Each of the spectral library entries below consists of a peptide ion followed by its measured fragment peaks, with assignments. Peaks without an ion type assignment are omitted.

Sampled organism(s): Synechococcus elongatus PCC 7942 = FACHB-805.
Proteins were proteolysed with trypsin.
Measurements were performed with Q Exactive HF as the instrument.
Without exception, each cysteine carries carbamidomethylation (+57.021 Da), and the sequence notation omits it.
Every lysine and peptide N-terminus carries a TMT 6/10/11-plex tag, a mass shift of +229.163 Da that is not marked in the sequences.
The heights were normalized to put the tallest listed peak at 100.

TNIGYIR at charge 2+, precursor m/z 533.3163
- 112.087 [12] immonium R-NH3
- 136.076 [67] immonium Y
- 157.109 [4] y1-H2O
- 158.093 [21] y1-NH3
- 175.119 [100] y1
- 200.140 [4] internal NI-CO
- 228.134 [5] internal NI
- 230.170 [64] cleaved tag
- 249.160 [9] internal YI-CO
- 271.176 [15] y2-NH3
- 277.155 [4] internal YI
- 288.203 [7] y2
- 303.223 [6] a1
- 331.218 [9] b1
- 445.261 [26] b2
- 508.288 [9] y4
- 524.313 [4] parent-H2O^2
- 530.350 [11] a3
- 558.346 [11] b3
- 615.367 [61] b4
- 621.373 [6] y5
- 718.387 [4] y6-NH3
- 735.416 [9] y6
- 750.435 [23] a5
- 778.430 [37] b5
Chance of being right: 99%

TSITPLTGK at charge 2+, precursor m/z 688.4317
- 230.170 [100] cleaved tag
- 303.223 [10] a1
- 331.218 [18] b1
- 376.276 [19] y1
- 390.255 [6] a2
- 400.240 [4] b2-H2O
- 418.250 [31] b2
- 433.297 [18] y2
- 503.339 [14] a3
- 513.322 [4] b3-H2O
- 531.334 [24] b3
- 534.345 [19] y3
- 604.387 [5] a4
- 614.371 [4] b4-H2O
- 632.382 [24] b4
- 647.429 [4] y4
- 744.482 [42] y5
- 842.518 [4] b6
- 845.530 [11] y6
- 1045.646 [5] y8
Chance of being right: 99%

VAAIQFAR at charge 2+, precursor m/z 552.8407
- 112.087 [13] immonium R-NH3
- 120.081 [40] immonium F
- 158.093 [37] y1-NH3
- 175.119 [88] y1
- 229.130 [8] y2-NH3
- 230.170 [100] cleaved tag
- 301.244 [12] a1
- 329.239 [13] b1
- 400.276 [12] b2
- 471.313 [25] b3
- 584.397 [15] b4
- 712.456 [15] b5
- 776.441 [11] y7
Chance of being right: 99%